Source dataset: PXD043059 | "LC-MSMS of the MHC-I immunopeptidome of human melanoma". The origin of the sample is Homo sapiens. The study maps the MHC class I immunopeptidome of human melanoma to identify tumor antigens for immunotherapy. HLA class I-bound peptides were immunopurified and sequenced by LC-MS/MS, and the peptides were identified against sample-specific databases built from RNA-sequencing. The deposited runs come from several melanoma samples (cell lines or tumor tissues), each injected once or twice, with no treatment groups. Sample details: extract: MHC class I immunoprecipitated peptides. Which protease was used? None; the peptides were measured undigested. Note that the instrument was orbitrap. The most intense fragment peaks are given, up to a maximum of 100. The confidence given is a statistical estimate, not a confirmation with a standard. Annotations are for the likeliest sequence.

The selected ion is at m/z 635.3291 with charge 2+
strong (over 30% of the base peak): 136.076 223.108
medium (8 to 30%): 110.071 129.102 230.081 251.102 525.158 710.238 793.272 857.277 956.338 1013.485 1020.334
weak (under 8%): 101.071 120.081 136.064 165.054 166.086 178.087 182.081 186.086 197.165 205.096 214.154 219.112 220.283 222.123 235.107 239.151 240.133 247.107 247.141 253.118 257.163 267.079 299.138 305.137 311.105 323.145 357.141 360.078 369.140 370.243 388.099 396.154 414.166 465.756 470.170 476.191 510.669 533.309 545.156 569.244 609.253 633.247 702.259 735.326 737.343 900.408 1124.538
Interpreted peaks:
166.09  y1
253.12  y2
609.25  y6
737.34  y7
900.41  y8
1013.49  y9
257.16  b2
370.24  b3
533.31  b4
465.76  b8++
235.11  y2-H2O
1124.54  y10-NH3
239.15  b2-H2O
240.13  b2-NH3
357.14  int GPDS
101.07  imm(Q)
120.08  imm(F)
136.08  imm(Y)
Sequence: KQIYKGPDSSF
Chance of being right: 0.99
Precursor error: +2.8 ppm; Protein: Fibronectin type-III domain-containing protein 3A (FNDC3A, Q9Y2H6); Residues: 1093-1103; Protein's organism: Homo sapiens; Residues the ladder does not order: K1-Q2, G6-D8